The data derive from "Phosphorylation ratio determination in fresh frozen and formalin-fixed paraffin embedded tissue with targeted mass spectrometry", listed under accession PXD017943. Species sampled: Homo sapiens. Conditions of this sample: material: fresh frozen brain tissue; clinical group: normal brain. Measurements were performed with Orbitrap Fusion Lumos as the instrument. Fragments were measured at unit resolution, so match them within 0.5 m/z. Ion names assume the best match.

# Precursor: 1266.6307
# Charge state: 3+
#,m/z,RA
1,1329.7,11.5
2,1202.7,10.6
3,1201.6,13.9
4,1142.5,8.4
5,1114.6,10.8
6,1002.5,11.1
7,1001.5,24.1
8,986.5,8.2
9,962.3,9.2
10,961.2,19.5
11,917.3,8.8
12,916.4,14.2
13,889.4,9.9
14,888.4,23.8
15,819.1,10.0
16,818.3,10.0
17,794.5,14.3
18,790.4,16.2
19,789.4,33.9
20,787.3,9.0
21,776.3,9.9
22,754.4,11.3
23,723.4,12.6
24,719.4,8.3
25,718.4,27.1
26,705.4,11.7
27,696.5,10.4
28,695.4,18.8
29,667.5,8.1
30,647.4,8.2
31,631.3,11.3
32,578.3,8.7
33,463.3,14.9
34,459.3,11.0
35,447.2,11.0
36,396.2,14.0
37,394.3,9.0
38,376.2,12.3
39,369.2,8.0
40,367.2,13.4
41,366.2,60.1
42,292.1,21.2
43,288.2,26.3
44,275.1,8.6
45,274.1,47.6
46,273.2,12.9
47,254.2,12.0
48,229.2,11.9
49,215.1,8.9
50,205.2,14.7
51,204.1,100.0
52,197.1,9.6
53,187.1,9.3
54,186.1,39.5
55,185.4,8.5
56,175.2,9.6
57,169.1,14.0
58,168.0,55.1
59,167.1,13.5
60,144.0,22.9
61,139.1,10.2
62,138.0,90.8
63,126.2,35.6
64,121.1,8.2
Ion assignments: no assignments
Peptide candidates: none found